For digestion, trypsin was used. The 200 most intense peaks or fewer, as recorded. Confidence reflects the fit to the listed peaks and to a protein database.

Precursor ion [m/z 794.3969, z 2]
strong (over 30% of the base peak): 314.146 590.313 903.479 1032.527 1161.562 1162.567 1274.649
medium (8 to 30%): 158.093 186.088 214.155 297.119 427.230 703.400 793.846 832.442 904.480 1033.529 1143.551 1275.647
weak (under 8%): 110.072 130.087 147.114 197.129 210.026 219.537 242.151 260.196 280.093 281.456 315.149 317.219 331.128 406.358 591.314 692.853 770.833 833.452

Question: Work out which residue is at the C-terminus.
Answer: Lysine, i.e. K.

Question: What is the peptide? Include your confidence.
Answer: NAQIEEAELGTDGIK (confident, 99%)

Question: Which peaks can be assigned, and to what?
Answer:
130.087,y1-17
147.114,y1
158.093,a2
186.088,b2
214.155,internal-QI-28
242.151,internal-QI
260.196,y2
297.119,b3-17
314.146,b3
315.149,b3 M+1
317.219,y3
427.230,b4
590.313,y6
591.314,y6 M+1
692.853,y13-18(2+)
703.400,y7
832.442,y8
833.452,y8 M+1
903.479,y9
904.480,y9 M+1
1032.527,y10
1033.529,y10 M+1
1143.551,y11-18
1161.562,y11
1162.567,y11 M+1
1274.649,y12
1275.647,y12 M+1